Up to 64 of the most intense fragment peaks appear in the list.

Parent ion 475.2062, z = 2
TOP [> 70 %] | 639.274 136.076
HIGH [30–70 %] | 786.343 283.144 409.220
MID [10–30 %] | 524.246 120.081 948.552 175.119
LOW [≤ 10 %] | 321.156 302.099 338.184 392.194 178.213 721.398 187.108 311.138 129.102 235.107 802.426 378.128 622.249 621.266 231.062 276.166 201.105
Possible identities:
#1 YFDDAYR - 99%
PTMs: none
Elemental formula: C44H56N10O14
Precursor error: +0.1 ppm
Explained intensity: 94%
Bond coverage: 6 of 6
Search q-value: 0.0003
Peak assignments: 175.119 [y1] | 338.184 [y2] | 409.220 [y3] | 524.246 [y4] | 639.274 [y5] | 786.343 [y6] | 311.138 [b2] | 321.156 [y2-NH3] | 392.194 [y3-NH3] | 621.266 [y5-H2O] | 622.249 [y5-NH3] | 283.144 [a2] | 231.062 [internal DD] | 235.107 [internal AY] | 302.099 [internal DDA] | 378.128 [internal FDD] | 120.081 [imm. F] | 136.076 [imm. Y]

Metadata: The study covers Spodoptera frugiperda and Trichoplusia ni. The sample: strain: High Five; material: cells; extract: tryptic peptides, high pH reversed-phase prefractionated; method: MaxQuant Andromeda peak list, HCD FTMS. Protease: trypsin. Peaks come from MaxQuant's processed lists, in which most multiply charged fragments are given as 1+.